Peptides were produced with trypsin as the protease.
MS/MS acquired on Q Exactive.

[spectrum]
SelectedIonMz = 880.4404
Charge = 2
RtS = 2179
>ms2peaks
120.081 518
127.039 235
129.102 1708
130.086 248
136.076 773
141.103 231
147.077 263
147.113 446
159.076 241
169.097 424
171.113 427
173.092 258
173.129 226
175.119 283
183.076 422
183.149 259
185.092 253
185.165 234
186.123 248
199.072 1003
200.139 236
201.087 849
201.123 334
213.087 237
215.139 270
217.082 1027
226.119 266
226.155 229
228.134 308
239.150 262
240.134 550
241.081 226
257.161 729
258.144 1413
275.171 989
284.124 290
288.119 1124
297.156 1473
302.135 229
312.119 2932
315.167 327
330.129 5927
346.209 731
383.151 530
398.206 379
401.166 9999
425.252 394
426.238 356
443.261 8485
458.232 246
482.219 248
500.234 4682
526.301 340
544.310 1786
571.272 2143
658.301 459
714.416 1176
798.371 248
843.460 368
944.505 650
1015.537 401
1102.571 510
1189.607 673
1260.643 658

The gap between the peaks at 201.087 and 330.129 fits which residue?
For a gap of 129.042, the match is glutamate (E), with residue mass 129.043.

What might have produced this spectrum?
[Acetyl]-ASEAVASSATEGLTPAQK [confident, 99%]

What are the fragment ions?
129.102 = y1-H2O | 130.086 = y1-NH3 | 141.103 = internal PA-CO | 147.113 = y1 | 159.076 = internal AS | 169.097 = internal PA | 171.113 = internal AV | 173.092 = a2 | 183.076 = b2-H2O | 199.072 = internal SE-H2O | 201.087 = b2 | 215.139 = internal LT | 217.082 = internal SE | 257.161 = y2-H2O | 258.144 = y2-NH3 | 275.171 = y2 | 288.119 = internal SEA | 297.156 = internal PAQ | 302.135 = a3 | 312.119 = b3-H2O | 330.129 = b3 | 346.209 = y3 | 398.206 = internal TPAQ | 401.166 = b4 | 425.252 = y4-H2O | 426.238 = y4-NH3 | 443.261 = y4 | 482.219 = b5-H2O | 500.234 = b5 | 526.301 = y5-H2O | 544.310 = y5 | 571.272 = b6 | 658.301 = b7 | 714.416 = y7 | 843.460 = y8 | 944.505 = y9 | 1015.537 = y10 | 1102.571 = y11 | 1189.607 = y12 | 1260.643 = y13

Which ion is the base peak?
It is b4 at m/z 401.166: the first 4 residues (ASEA), charge 1+.